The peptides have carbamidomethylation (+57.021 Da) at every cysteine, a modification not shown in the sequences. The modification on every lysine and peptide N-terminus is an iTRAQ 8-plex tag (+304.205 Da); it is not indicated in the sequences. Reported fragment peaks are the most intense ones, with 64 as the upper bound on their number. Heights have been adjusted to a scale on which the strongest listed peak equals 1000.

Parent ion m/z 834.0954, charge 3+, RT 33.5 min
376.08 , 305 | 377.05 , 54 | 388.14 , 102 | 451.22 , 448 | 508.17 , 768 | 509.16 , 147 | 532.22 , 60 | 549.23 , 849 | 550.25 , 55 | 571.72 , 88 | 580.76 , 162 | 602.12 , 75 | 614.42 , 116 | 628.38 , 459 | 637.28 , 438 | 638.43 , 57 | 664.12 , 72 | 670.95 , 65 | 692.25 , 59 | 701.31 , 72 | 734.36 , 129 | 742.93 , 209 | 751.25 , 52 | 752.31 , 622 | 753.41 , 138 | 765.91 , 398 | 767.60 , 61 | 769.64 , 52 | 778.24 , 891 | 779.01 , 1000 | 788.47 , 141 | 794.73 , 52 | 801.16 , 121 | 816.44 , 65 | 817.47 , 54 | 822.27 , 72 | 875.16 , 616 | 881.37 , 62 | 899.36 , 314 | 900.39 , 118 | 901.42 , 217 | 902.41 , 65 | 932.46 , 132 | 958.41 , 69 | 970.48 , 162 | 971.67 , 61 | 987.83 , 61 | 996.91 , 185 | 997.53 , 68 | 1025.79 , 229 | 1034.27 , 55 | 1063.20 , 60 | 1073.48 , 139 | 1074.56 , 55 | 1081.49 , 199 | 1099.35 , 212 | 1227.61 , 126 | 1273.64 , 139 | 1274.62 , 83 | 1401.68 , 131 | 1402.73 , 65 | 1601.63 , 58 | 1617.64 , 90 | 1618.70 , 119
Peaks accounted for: {"376.08": "b(1)+", "377.05": "b(1)+ M+1", "451.22": "y(1)+", "508.17": "y(2)+", "509.16": "y(2)+ M+1", "571.72": "b(9)-H2O++", "580.76": "b(9)++", "602.12": "b(3)+", "614.42": "y(8)++", "628.38": "b(10)-H2O++", "637.28": "y(3)+", "638.43": "y(3)+ M+1", "670.95": "y(9)++", "692.25": "b(11)-H2O++", "701.31": "b(11)++", "734.36": "y(4)-H2O+", "752.31": "y(4)+", "753.41": "y(4)+ M+1", "765.91": "b(12)++", "801.16": "b(13)++", "875.16": "b(14)++", "881.37": "y(5)-H2O+", "899.36": "y(5)+", "900.39": "y(5)+ M+1", "901.42": "b(6)+", "902.41": "b(6)+ M+1", "932.46": "b(15)++", "958.41": "b(7)+", "970.48": "y(6)+", "971.67": "y(6)+ M+1", "987.83": "b(16)-H2O++", "996.91": "b(16)++", "1025.79": "b(17)++", "1063.20": "y(17)++", "1073.48": "b(8)+", "1074.56": "b(8)+ M+1", "1081.49": "y(7)-H2O+", "1099.35": "y(7)+", "1227.61": "y(8)+", "1273.64": "b(10)+", "1274.62": "b(10)+ M+1", "1401.68": "b(11)+", "1402.73": "b(11)+ M+1", "1601.63": "b(13)+"}
Ranking:
1. APEGELGDSLQT(fo)AFDEGK (strong, 90%)
Modifications: formylation on T12 | Molecular formula: C94[13C]14H170N26[15N]2O39 | Precursor mass error: +2.1 ppm | Share of listed intensity explained: 67% | Bonds covered: 14 of 17 | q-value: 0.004 | Species: Saccharomyces cerevisiae | Measured neutral mass: 2499.264 Da

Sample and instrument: Taxonomy: Saccharomyces cerevisiae. The enzyme used for digestion was trypsin. The method of fragmentation was CID. Fragment masses are of low resolution, good to about 0.5 m/z.